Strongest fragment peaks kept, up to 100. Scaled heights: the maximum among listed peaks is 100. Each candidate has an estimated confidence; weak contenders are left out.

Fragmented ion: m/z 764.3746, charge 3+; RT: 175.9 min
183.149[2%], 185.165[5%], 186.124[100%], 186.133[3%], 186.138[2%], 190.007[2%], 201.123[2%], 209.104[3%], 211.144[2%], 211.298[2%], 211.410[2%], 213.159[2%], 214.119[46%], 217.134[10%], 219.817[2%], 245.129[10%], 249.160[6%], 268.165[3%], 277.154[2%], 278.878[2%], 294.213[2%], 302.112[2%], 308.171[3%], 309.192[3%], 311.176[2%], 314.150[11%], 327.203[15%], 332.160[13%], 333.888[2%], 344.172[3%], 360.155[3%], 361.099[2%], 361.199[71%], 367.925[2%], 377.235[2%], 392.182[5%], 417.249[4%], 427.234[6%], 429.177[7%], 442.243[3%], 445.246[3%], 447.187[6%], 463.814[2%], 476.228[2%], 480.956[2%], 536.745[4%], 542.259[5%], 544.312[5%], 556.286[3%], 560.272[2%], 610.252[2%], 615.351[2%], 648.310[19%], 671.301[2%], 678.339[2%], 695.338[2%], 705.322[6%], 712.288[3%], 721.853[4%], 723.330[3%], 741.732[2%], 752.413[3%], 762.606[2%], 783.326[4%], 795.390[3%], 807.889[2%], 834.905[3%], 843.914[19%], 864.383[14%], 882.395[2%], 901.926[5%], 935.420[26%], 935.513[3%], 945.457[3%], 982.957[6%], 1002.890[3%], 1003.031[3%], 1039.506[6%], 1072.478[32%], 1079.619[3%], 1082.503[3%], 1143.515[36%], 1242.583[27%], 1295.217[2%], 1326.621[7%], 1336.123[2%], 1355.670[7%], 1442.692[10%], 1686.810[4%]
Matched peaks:
m/z 361.199: y2 +WR
m/z 476.228: y3 +D
m/z 648.310: y5 +AT
m/z 864.383: y7 +TD
m/z 935.420: y8 +A
m/z 1072.478: y9 +H
m/z 536.745: y9++
m/z 1143.515: y10 +A
m/z 1242.583: y11 +V
m/z 1355.670: y12 +I
m/z 678.339: y12++
m/z 1442.692: y13 +S
m/z 721.853: y13++
m/z 795.390: y14++ +F
m/z 1686.810: y15 +P
m/z 843.914: y15++
m/z 982.957: y17++ +YD
m/z 1039.506: y18++ +L
m/z 214.119: b2 +NV
m/z 327.203: b3 +L
m/z 344.172: y2-NH3
m/z 834.905: y15-H2O++
m/z 309.192: b3-H2O
m/z 186.124: a2
m/z 185.165: int(VL-CO)
m/z 201.123: int(SI)
m/z 209.104: int(AH)
m/z 213.159: int(VL)
m/z 217.134: int(PF-CO)
m/z 245.129: int(PF)
m/z 249.160: int(LY-CO)
m/z 277.154: int(LY)
m/z 302.112: int(DW)
m/z 308.171: int(VAH)
m/z 314.150: int(PFS-H2O)
m/z 332.160: int(PFS)
m/z 360.155: int(DPF)
m/z 392.182: int(LYD)
m/z 445.246: int(PFSI)
m/z 447.187: int(DPFS)
m/z 544.312: int(PFSIV)
m/z 615.351: int(PFSIVA)
Likeliest peptide: NVLYDPFSIVAHATDATDWR 0.99
Precursor error: +0.1 ppm | Matched intensity: 81% | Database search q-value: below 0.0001 | From protein: Oxidoreductase, FAD-binding (CT1139, Q8KDB5) | Order not shown by the fragments: N1-V2, Y4-D5, T14-D15, A16-T17, W19-R20

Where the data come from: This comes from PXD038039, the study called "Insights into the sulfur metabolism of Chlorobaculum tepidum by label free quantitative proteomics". The sample was taken from Chlorobaculum tepidum TLS. Peptides were generated by digestion with trypsin. Tandem mass spectra were obtained by HCD.